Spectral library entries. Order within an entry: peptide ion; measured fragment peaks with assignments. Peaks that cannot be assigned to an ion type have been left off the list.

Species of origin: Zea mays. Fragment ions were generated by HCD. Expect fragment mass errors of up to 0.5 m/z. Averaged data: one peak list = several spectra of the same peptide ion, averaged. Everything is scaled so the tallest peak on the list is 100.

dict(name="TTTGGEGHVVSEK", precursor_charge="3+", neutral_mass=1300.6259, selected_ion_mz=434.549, x=[129.11, 175.03, 203.08, 294.09, 363.06, 367.23, 378.23, 462.17, 499.80, 604.23, 755.29, 756.31, 998.48], I=[78, 100, 34, 24, 65, 14, 18, 46, 69, 13, 28, 16, 15], ion=["y1-H2O", "a2", "b2", "b7-H2O²⁺ or b7-NH3²⁺", "y3", "y11³⁺", "y7²⁺", "y4", "y10²⁺", "b7", "y7", "y7 13C", "y10"])
P(correct): 0.99

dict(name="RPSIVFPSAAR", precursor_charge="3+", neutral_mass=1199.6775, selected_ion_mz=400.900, x=[157.14, 175.15, 229.17, 237.19, 246.20, 251.25, 254.19, 299.21, 317.26, 323.26, 374.33, 386.29, 404.33, 405.27, 426.37, 454.37, 455.35, 501.38, 502.32, 553.44, 554.47, 648.41, 700.49, 701.50], I=[36, 39, 13, 6, 4, 19, 7, 11, 15, 5, 7, 4, 59, 7, 53, 66, 10, 100, 24, 86, 17, 11, 14, 6], ion=["y1-H2O", "y1", "y2-NH3", "b2-NH3", "y2", "y5²⁺", "b2", "y3-H2O", "y3", "b3-H2O", "y7²⁺", "y4-H2O", "y4", "y4 13C", "a4", "b4", "b4 13C", "y5", "y5 13C", "b5", "b5 13C", "y6", "b6", "b6 13C"])
P(correct): 0.99

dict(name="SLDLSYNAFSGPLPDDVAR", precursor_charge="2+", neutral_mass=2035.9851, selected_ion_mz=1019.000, x=[136.04, 173.09, 175.10, 183.09, 201.18, 229.17, 246.21, 298.18, 316.18, 345.26, 429.22, 460.29, 461.26, 498.29, 672.41, 673.34, 793.47, 847.51, 864.54, 882.56, 883.54, 939.53, 940.58, 1026.56, 1027.57, 1173.60, 1174.57, 1244.66, 1245.68, 1358.70, 1359.71, 1521.82, 1522.84, 1608.84, 1609.93], I=[31, 25, 33, 12, 28, 12, 15, 21, 57, 35, 14, 38, 15, 21, 75, 30, 11, 13, 18, 55, 28, 82, 37, 100, 53, 62, 54, 44, 27, 51, 28, 37, 18, 20, 17], ion=["Imm-Y", "a2", "y1", "b2-H2O", "b2", "y2-NH3", "y2", "b3-H2O", "b3", "y3", "b4", "y4", "y4 13C", "b5-H2O", "y6", "y6 13C", "b7", "b8-NH3", "b8 or y8-H2O", "y8", "y8 13C", "y9", "y9 13C", "y10", "y10 13C", "y11", "y11 13C", "y12", "y12 13C", "y13", "y13 13C", "y14", "y14 13C", "y15", "y15 13C"])
P(correct): 0.99